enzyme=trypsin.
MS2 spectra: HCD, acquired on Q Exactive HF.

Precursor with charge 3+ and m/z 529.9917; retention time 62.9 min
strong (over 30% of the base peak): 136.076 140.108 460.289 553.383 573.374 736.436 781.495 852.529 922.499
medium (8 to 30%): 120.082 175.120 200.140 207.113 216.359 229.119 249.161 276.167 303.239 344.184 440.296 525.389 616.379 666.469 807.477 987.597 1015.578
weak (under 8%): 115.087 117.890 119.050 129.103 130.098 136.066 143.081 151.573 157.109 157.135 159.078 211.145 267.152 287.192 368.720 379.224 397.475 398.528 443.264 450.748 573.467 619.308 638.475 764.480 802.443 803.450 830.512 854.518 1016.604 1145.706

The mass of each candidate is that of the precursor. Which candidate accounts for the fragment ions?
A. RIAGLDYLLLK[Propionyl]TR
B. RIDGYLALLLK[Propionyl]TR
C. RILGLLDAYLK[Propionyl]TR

Select C (RILGLLDAYLK[Propionyl]TR). Series b and y, matched ions: 6 for A, 6 for B and 15 for C.

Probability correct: 0.90
Peak annotations: 136.076 [immonium Y]; 157.109 [y1-H2O]; 175.120 [y1]; 229.119 [internal LD]; 276.167 [y2]; 287.192 [y4 2+]; 368.720 [y5 2+]; 440.296 [b4]; 443.264 [y3-NH3]; 460.289 [y3]; 525.389 [a5]; 553.383 [b5]; 573.374 [y4]; 638.475 [a6]; 666.469 [b6]; 736.436 [y5]; 764.480 [b7-NH3]; 781.495 [b7]; 807.477 [y6]; 852.529 [b8]; 922.499 [y7]; 987.597 [a9]; 1015.578 [b9]